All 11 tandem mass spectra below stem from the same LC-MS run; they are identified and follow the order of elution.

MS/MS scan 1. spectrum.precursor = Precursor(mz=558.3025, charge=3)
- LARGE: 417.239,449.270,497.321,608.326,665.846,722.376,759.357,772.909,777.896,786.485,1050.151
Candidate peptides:
1. KTLDEGDQGALKEIR: 99%
Theoretical neutral mass: 1671.8792 Da
Order not fixed by the main ion series: E5-D7, G9-K12, E13-R15
Ions assigned: y3 at 417.239, y8-NH3++ at 449.270, y11++ at 608.326, y12++ at 665.846, y13++ at 722.376, b7 at 759.357, y14++ at 772.909, y7 at 786.485

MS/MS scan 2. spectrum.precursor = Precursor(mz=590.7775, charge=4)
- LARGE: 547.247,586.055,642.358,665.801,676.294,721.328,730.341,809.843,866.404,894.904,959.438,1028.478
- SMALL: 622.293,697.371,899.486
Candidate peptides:
1. SIELEGLC[+57.0215]QSSQSKHEDAEGR: 90%
Theoretical neutral mass: 2359.0710 Da
Order not fixed by the main ion series: S1-L4, C8-Q9, S11-Q12, S13-H15, D17-R21
Ions assigned: y5 at 547.247, y11++ at 622.293, y12++ at 665.801, y6 at 676.294, y13-NH3++ at 721.328, y14++ at 809.843, y15++ at 866.404, y16++ at 894.904, y17++ at 959.438, y9 at 1028.478

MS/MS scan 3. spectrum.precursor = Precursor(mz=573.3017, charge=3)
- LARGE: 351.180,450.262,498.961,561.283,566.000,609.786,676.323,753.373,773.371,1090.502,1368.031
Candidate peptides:
1. LVSSIKESTPDLDDAK: 90%
Theoretical neutral mass: 1716.8782 Da
Order not fixed by the main ion series: L1-V2, S3-I5, E7-T9, L12-K16
Ions assigned: y5 at 561.283, y11++ at 609.786, y6 at 676.323, y14++ at 753.373, y7 at 773.371, y10 at 1090.502

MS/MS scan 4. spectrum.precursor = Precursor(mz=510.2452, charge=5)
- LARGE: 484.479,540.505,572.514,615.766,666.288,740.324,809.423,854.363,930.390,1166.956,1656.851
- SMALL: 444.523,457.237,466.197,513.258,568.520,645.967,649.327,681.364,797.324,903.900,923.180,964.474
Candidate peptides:
1. ELEQLKVNDFTGDKDDEEHSAK: 90%
Theoretical neutral mass: 2546.1773 Da
Order not fixed by the main ion series: E1-K6, D9-F10, G12-K14, D15-K22
Ions assigned: y12+++ at 444.523, y11++ at 615.766, y12++ at 666.288, y14++ at 797.324, b14++ at 809.423, y15++ at 854.363, y16++ at 903.900, y8 at 930.390

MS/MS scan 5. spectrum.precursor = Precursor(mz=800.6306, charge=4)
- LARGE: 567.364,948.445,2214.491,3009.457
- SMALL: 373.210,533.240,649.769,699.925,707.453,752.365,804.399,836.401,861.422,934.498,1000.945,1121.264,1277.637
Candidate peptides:
1. AITEEKYVVDEPSKDETTSESGSALC[+57.0215]PEK: 90%
Theoretical neutral mass: 3198.4762 Da
Order not fixed by the main ion series: A1-V8, V9-E11, P12-E20, S23-L25, P27-K29
Ions assigned: y3 at 373.210, y4 at 533.240, y7 at 804.399, y8 at 861.422, b8 at 934.498, y9 at 948.445, b11 at 1277.637

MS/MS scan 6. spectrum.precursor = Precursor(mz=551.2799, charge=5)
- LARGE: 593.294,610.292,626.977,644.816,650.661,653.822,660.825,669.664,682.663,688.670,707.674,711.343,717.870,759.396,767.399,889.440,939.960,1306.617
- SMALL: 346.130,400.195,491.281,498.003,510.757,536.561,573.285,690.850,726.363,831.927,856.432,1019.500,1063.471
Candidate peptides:
1. IKGWFGGGATDEVKPESPHSVEEAPK: 90%
Theoretical neutral mass: 2751.3504 Da
Order not fixed by the main ion series: I1-F5, P15-H19, S20-V21, E22-K26
Ions assigned: y5 at 573.285, y16+++ at 593.294, b12++ at 610.292, y17+++ at 626.977, y12-H2O++ at 644.816, y18+++ at 650.661, y12++ at 653.822, y19+++ at 669.664, y20+++ at 688.670, y21+++ at 707.674, y13++ at 717.870, y7 at 759.396, y14++ at 767.399, y15++ at 831.927, y16++ at 889.440, y17++ at 939.960, y12 at 1306.617

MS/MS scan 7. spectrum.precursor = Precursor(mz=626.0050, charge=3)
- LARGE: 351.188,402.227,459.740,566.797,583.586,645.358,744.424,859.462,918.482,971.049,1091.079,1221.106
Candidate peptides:
1. GRHPLLEDVDVTVNPSK: 90%
Theoretical neutral mass: 1874.9850 Da
Order not fixed by the main ion series: G1-H3, P4-E7, T12-K17
Ions assigned: b3 at 351.188, b7++ at 402.227, b8++ at 459.740, b10++ at 566.797, y6 at 645.358, y7 at 744.424, y8 at 859.462, b8 at 918.482

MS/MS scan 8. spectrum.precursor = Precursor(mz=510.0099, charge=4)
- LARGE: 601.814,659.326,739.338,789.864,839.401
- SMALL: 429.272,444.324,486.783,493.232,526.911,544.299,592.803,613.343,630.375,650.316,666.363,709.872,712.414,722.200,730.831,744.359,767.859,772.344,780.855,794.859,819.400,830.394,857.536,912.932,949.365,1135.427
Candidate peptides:
1. IVFVTC[+57.0215]DDDDKVADIRR: 99%
Theoretical neutral mass: 2035.9997 Da
Order not fixed by the main ion series: I1-V2, K11-V12, A13-R17
Ions assigned: y7++ at 429.272, y8++ at 486.783, y12+++ at 493.232, y13+++ at 526.911, y9++ at 544.299, y10-H2O++ at 592.803, y10++ at 601.814, y5-NH3 at 613.343, y5 at 630.375, y11-H2O++ at 650.316, y11++ at 659.326, y6-NH3 at 712.414, b13-H2O++ at 730.831, y12++ at 739.338, y13-H2O++ at 780.855, y13++ at 789.864, y14-H2O++ at 830.394, y14++ at 839.401, y7 at 857.536, y15++ at 912.932

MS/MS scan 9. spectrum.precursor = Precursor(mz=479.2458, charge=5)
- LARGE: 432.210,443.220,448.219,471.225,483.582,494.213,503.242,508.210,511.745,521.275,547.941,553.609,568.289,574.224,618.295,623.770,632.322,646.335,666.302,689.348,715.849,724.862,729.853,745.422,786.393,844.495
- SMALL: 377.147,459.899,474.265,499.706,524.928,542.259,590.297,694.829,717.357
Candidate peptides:
1. IQNDFVNLANQLHSSHGDRAR: 99%
Theoretical neutral mass: 2391.1792 Da
Order not fixed by the main ion series: I1-D4, S14-R21
Ions assigned: int(NDF) at 377.147, y8++ at 443.220, y12+++ at 459.899, b4 at 471.225, y13+++ at 483.582, y9-NH3++ at 503.242, y9++ at 511.745, y14+++ at 521.275, y10++ at 568.289, a5 at 590.297, b5 at 618.295, y11++ at 632.322, y12++ at 689.348, y13-H2O++ at 715.849, b6 at 717.357, y13++ at 724.862

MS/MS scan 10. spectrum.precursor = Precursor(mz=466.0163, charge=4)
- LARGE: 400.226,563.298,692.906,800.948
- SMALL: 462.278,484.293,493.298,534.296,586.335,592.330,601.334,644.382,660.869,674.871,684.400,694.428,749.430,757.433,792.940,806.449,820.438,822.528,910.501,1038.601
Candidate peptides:
1. LFSEPVRLVEKYPAGR: 90%
Theoretical neutral mass: 1860.0258 Da
Order not fixed by the main ion series: L1-F2, V6-V9, E10-K11, P13-R16
Ions assigned: y4 at 400.226, y12+++ at 462.278, y14+++ at 534.296, y5 at 563.298, y10-NH3++ at 586.335, y11++ at 644.382, y12-NH3++ at 684.400, y12++ at 692.906, int(PVRLVE) at 694.428, y13++ at 757.433, y14++ at 800.948, b14-H2O++ at 806.449, y7 at 820.438

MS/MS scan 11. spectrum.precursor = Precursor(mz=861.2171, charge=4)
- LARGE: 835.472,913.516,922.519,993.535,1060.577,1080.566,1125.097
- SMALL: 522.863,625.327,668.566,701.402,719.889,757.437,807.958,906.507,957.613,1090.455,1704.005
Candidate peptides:
1. ELVTRKDFGQILITAASFEELSSAPISYISR: 90%
Theoretical neutral mass: 3440.8191 Da
Source protein: TSK-associating protein 1 (TSA1, F4ICX9)
Order not fixed by the main ion series: E1-I13, A15-S17, F18-E19, P25-I26, S27-R31
Ions assigned: y5 at 625.327, b13++ at 757.437, b14++ at 807.958, y7 at 835.472, y8 at 906.507, b17-H2O++ at 913.516, b17++ at 922.519, y9 at 993.535, b19++ at 1060.577, y10 at 1080.566, b20++ at 1125.097

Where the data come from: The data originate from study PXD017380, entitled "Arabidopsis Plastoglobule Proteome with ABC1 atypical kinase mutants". Source organism: Arabidopsis thaliana. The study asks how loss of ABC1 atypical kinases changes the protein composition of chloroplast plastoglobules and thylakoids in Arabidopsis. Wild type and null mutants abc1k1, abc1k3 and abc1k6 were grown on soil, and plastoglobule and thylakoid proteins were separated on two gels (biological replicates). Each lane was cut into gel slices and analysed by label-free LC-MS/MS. Thylakoids pelleted from leaf homogenate; plastoglobules released by sonication and floated on sucrose, lyophilized; SDS-PAGE, lanes cut into 7 or 9 slices, in-gel trypsin digestion; label-free nano-LC-MS/MS on Q Exactive. Recorded for this sample: strain: Col-0; time: 2.5 weeks growth; medium: soil, 16 hour photoperiod. Protein digestion was performed with trypsin. The mass spectrometer used for acquisition was Q Exactive.